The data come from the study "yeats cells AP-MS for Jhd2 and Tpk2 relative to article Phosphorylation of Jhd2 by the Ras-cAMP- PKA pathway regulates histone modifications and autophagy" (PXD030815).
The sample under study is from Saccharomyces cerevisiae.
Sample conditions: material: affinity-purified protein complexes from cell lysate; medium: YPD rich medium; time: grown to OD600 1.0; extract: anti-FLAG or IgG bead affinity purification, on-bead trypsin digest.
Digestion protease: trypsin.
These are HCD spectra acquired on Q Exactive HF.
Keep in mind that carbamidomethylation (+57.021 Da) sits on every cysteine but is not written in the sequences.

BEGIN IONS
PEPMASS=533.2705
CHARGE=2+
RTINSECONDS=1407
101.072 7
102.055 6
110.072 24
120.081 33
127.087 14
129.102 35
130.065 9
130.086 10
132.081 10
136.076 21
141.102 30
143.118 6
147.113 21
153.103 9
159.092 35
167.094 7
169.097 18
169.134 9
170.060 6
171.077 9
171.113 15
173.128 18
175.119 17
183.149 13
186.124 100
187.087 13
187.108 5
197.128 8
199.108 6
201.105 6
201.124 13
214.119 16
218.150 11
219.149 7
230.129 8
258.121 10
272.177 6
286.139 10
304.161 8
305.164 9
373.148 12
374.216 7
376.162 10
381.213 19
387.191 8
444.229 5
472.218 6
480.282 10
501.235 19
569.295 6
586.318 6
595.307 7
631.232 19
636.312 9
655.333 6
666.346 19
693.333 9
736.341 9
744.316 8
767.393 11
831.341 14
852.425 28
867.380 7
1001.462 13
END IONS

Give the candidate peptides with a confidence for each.
NVWADVYAK (99%)

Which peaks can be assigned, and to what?
y1-18 (129.102); y1-17 (130.086); immonium Y (136.076); y1 (147.113); immonium W (159.092); a2 (186.124); y2-17 (201.124); b2 (214.119); y2 (218.150); internal-ADV (286.139); internal-WAD (373.148); y3 (381.213); internal-VWAD (472.218); y4 (480.282); y5 (595.307); y6 (666.346); y7 (852.425)

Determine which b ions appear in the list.
b2.